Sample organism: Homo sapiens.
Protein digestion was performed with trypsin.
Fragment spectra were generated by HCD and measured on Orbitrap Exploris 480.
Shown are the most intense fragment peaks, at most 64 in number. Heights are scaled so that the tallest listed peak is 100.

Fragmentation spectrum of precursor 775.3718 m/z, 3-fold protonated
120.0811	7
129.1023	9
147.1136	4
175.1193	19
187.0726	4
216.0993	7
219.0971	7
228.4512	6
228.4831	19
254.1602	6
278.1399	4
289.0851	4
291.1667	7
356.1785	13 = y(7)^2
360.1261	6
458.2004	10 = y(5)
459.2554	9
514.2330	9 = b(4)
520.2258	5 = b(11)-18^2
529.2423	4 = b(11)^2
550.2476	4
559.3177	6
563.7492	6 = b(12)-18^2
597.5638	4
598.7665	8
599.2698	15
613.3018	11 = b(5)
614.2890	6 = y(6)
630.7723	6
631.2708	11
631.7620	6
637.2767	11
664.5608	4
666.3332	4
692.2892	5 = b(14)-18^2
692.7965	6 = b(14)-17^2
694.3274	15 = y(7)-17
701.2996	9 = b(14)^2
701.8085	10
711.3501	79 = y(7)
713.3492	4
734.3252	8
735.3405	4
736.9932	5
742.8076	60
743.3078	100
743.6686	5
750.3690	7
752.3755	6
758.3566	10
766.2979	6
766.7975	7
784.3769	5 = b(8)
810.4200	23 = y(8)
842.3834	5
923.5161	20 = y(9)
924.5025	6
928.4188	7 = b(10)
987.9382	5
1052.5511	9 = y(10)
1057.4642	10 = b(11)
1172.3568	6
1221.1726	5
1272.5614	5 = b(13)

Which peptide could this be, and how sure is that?
QRNDVGGGGSESQELVPRPGGNN
Confidence: almost certain, 99%

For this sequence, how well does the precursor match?
+1.5 ppm, based on a calculated m/z of 775.3706.